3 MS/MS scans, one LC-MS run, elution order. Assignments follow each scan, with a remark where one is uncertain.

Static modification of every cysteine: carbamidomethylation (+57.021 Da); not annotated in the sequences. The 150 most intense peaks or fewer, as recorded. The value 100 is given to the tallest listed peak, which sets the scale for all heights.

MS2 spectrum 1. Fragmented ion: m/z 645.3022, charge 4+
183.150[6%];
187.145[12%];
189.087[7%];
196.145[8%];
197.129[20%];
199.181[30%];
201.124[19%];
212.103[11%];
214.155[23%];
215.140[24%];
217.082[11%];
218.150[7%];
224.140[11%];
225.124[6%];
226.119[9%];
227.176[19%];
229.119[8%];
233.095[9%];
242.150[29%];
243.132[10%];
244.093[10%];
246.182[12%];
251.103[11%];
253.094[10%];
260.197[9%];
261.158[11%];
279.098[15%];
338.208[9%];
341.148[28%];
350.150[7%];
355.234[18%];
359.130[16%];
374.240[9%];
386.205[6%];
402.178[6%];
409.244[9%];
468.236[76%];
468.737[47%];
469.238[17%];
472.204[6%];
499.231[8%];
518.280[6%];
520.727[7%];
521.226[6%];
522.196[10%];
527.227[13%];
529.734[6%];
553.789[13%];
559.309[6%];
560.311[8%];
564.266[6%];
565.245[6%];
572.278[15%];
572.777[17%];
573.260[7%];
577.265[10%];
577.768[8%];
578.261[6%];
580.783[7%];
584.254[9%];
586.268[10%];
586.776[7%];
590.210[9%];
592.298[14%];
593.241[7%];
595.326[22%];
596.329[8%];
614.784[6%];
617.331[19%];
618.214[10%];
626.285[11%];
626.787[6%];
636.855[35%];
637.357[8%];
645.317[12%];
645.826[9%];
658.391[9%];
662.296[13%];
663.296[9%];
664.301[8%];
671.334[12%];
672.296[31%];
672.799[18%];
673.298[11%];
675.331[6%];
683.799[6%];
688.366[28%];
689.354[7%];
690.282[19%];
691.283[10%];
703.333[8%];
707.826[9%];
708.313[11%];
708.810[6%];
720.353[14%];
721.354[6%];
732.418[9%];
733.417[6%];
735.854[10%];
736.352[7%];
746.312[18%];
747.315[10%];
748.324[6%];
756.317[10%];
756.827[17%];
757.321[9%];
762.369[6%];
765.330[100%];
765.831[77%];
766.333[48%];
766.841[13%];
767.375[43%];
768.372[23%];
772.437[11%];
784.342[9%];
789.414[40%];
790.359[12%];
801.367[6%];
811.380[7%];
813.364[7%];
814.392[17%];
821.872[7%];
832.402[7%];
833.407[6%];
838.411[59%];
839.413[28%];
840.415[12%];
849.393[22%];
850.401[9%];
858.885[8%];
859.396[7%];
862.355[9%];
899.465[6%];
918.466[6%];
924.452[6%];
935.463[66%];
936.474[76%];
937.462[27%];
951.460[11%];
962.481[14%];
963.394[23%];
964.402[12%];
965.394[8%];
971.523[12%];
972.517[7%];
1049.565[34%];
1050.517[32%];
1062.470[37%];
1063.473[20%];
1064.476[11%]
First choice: YDSDHKPNTIGDADLPAGDWYVK selected as M+1 (almost certain, 99%)
Fragment assignments: internal PAG = 226.119, internal GDA = 244.093, y2 = 246.182, a2 = 251.103, b2 = 279.098, internal PAGD = 341.148, internal NTIG = 386.205, y3 = 409.244, y8^2 = 468.236, y8^2 M+1 = 468.737, y8^2 M+2 = 469.238, b9-H2O^2 = 520.727, b9-H2O^2 M+1 = 521.226, internal GDWY = 522.196, internal PAGDW = 527.227, b9^2 = 529.734, b10-H2O^2 = 577.265, b10-H2O^2 M+1 = 577.768, b10^2 = 586.268, y4 = 595.326, y4 M+1 = 596.329, b11^2 = 614.784, b5 = 618.214, b12^2 = 672.296, b12^2 M+1 = 672.799, b12^2 M+2 = 673.298, y12^2 = 675.331, b6 = 746.312, b6 M+1 = 747.315, b6 M+2 = 748.324, b14-H2O^2 = 756.317, b14-NH3^2 = 756.827, b14^2 = 765.330, b14^2 M+1 = 765.831, b14^2 M+2 = 766.333, b14^2 M+3 = 766.841, y6 = 767.375, y6 M+1 = 768.372, b15-NH3^2 = 813.364, b15^2 = 821.872, y7 = 838.411, y7 M+1 = 839.413, y7 M+2 = 840.415, y8 = 935.463, y8 M+1 = 936.474

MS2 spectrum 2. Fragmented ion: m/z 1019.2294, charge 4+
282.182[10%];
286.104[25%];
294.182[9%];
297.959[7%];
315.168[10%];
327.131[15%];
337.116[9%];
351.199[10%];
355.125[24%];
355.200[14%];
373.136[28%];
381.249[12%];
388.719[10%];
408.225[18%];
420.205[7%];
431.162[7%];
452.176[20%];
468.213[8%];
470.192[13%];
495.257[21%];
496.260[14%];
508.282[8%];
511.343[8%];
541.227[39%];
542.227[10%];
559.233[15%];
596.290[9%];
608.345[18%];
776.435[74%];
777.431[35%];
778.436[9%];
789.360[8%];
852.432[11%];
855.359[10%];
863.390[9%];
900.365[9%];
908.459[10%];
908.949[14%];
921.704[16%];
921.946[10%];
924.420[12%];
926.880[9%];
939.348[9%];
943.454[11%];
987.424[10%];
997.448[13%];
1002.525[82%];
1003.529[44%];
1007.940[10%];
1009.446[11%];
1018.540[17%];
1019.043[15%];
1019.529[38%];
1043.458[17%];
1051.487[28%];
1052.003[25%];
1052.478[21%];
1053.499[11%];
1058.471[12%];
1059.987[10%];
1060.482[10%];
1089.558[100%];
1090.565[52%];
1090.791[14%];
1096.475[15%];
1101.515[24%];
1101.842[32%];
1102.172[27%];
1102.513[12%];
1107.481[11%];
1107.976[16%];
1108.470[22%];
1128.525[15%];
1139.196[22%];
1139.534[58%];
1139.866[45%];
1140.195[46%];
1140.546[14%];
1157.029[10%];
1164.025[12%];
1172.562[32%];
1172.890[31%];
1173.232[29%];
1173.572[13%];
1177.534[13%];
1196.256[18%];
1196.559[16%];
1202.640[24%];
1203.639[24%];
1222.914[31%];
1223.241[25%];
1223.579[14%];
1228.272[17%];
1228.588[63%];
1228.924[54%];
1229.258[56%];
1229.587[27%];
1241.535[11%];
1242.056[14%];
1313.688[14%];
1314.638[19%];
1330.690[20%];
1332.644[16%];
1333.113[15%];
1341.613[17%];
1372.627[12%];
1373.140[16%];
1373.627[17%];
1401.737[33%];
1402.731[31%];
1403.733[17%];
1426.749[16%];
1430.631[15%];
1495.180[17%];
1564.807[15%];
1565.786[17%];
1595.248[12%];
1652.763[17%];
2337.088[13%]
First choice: ESSSPAVINSIEDHDQYVGNDNHYAQISPEPALSNFK selected as M+1 (about even, 40%) or ESSSPAVINSIEDHDQYVGN[Deamidated]DNHYAQISPEPALSNFK (less likely, 25%) or ESSSPAVINSIEDHDQYVGNDN[Deamidated]HYAQISPEPALSNFK (less likely, 20%)
Fragment assignments, taking the likeliest candidate: internal PAL = 282.182, b3-H2O = 286.104, y2 = 294.182, internal INS = 315.168, internal SPAV = 355.200, b4-H2O = 373.136, internal PAVI = 381.249, y7^2 = 388.719, y3 = 408.225, b5-H2O = 470.192, y4 = 495.257, y4 M+1 = 496.260, b6-H2O = 541.227, b6-H2O M+1 = 542.227, b6 = 559.233, y5 = 608.345, y7 = 776.435, y16^2 = 908.459, y9 = 1002.525, y9 M+1 = 1003.529, y19^2 = 1051.487, y10 = 1089.558, y10 M+1 = 1090.565, y29^3 = 1101.515, y29^3 M+1 = 1101.842, y29^3 M+2 = 1102.172, y29^3 M+3 = 1102.513, y30^3 = 1139.196, y30^3 M+1 = 1139.534, y30^3 M+2 = 1139.866, y30^3 M+3 = 1140.195, b22-H2O^2 = 1177.534, b12-H2O = 1196.559, y11 = 1202.640, y11 M+1 = 1203.639, y33^3 = 1228.272, y12-NH3 = 1313.688, y12 = 1330.690, y24^2 = 1372.627, y24^2 M+1 = 1373.140, y13 = 1401.737, y13 M+1 = 1402.731, y13 M+2 = 1403.733, y14 = 1564.807

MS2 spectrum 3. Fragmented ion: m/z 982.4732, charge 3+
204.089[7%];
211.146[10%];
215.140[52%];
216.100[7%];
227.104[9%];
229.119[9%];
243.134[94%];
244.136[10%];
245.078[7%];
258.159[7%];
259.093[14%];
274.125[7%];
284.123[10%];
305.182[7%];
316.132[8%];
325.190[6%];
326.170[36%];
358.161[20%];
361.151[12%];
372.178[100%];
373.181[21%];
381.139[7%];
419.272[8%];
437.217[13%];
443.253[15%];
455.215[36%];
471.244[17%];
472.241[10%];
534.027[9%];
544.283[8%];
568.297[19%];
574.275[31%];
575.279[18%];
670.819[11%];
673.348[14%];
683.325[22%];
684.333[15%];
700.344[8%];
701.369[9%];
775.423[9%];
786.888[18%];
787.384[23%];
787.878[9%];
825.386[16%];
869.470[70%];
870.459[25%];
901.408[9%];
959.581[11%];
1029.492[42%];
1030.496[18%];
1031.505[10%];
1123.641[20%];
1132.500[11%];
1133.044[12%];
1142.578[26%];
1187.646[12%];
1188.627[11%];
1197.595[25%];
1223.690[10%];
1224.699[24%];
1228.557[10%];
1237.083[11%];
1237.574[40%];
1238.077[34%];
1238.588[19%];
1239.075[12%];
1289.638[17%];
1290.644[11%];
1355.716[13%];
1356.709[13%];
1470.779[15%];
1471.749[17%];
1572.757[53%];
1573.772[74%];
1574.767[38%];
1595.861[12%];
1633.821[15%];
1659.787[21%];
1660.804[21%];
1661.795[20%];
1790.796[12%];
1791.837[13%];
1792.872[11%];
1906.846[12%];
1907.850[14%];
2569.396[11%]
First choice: LEEVPIDELDMSPGEFLCPVVHFDR selected as M+2 (almost certain, 99%)
Fragment assignments: internal PI = 211.146, a2 = 215.140, internal EV = 229.119, b2 = 243.134, b2 M+1 = 244.136, internal DE = 245.078, internal EE = 259.093, internal LC = 274.125, internal PGE = 284.123, internal MSP = 316.132, internal EVP = 326.170, internal EEV = 358.161, b3 = 372.178, b3 M+1 = 373.181, y3 = 437.217, a4 = 443.253, internal EEVP = 455.215, b4 = 471.244, b5 = 568.297, y4 = 574.275, y4 M+1 = 575.279, y5 = 673.348, internal PIDELD = 683.325, internal PIDELD M+1 = 684.333, y13^2 = 786.888, y13^2 M+1 = 787.384, y7 = 869.470, y8 = 1029.492, y8 M+1 = 1030.496, y8 M+2 = 1031.505, y9 = 1142.578, y21-NH3^2 = 1228.557, y21^2 = 1237.083, y21^2 M+1 = 1237.574, y21^2 M+2 = 1238.077, y21^2 M+3 = 1238.588, y10 = 1289.638, y10 M+1 = 1290.644, y13 = 1572.757, y13 M+1 = 1573.772, y13 M+2 = 1574.767, y14 = 1659.787, y14 M+1 = 1660.804, y14 M+2 = 1661.795

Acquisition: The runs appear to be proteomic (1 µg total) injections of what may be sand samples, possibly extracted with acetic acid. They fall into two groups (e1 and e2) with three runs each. Peptides were produced with trypsin as the protease. The spectra were recorded with HCD fragmentation.